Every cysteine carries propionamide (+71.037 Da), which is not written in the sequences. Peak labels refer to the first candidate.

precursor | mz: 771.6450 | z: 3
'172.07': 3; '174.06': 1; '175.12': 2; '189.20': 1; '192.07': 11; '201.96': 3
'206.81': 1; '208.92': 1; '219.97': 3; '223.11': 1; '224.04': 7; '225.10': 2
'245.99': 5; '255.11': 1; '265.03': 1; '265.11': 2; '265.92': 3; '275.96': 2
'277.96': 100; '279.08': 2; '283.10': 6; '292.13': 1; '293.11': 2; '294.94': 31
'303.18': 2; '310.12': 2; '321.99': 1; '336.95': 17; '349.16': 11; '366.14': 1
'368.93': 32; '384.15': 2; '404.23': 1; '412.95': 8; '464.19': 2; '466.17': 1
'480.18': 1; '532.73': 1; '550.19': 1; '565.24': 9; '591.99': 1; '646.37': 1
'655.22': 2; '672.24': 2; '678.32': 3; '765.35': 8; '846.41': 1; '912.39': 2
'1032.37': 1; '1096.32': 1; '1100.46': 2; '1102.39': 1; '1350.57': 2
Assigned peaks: 349.16 y2+; 565.24 y4+; 765.35 y6+; 283.10 b3+; 172.07 b2+; 678.32 y5+; 1350.57 y11+; 464.19 y3+; 1100.46 y9+; 384.15 b4+; 672.24 b6+; 175.12 y1+; 912.39 y7+; 655.22 b6-NH3+; 366.14 b4-H2O+; 480.18 b5-H2O+; 255.11 a3+
Interpretation: NGQ(-17.03)TNCYQSYSTM(+15.99)SITDCR (tentative); N(-17.03)GQTNCYQSYSTM(+15.99)SITDCR (doubtful)
These differ only in where the modification sits.

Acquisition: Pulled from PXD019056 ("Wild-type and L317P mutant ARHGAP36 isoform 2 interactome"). The sample comes from Mus musculus. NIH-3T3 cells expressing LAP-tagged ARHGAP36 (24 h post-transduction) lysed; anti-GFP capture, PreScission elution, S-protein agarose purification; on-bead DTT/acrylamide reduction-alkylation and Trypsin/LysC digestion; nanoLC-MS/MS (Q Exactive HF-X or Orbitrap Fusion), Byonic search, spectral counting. The sample: strain: NIH-3T3; material: fibroblast cells; treatment: retroviral transduction of ARHGAP36-LAP; time: 24 hours after transduction; medium: DMEM with 10% calf serum; extract: LAP tandem affinity purification (anti-GFP and S-protein beads), on-bead digest. Proteolysis was carried out with trypsin.